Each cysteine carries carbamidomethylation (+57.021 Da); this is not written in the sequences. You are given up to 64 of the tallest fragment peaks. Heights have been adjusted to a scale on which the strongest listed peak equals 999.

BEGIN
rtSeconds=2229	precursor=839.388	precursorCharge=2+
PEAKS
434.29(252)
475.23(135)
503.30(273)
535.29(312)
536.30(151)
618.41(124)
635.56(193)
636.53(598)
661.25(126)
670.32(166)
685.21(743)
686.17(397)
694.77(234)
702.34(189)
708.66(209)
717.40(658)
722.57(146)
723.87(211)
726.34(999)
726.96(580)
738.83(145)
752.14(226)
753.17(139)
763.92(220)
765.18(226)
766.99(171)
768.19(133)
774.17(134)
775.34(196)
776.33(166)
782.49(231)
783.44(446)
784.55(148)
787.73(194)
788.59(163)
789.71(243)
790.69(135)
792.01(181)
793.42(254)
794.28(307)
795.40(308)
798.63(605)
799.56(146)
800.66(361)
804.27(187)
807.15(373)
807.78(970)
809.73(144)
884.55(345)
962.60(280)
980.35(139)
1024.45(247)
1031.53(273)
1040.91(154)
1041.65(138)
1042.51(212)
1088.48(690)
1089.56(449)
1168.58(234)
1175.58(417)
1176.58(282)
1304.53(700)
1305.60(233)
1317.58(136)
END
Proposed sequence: LLM[Oxidation]ESGM[Oxidation]TFTTSAEK
Conf.: very high, 99%
Runners-up: none in contention
Modifications: oxidation on M3 and oxidation on M7 | Formula: C70H116N16O27S2 | Monoisotopic mass: 1676.7637 Da | Precursor neutral mass: 1676.761 Da
Peak identities: 434.29 y4 | 475.23 a4 | 503.30 b4 | 535.29 y5 | 618.41 y6-H2O | 636.53 y6 | 726.34 y13^2 | 783.44 y7 | 784.55 y7 13C | 794.28 b7 | 884.55 y8 | 1024.45 b9-H2O | 1031.53 y9 | 1042.51 b9 | 1088.48 y10 | 1089.56 y10 13C | 1175.58 y11 | 1176.58 y11 13C | 1304.53 y12 | 1305.60 y12 13C

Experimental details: Species: Trypanosoma cruzi Dm28c. The sample: strain: Dm28c; genotype: wild type. Protease used: trypsin. Spectrometer: LTQ Orbitrap XL ETD. Fragment tolerance: 0.5 m/z.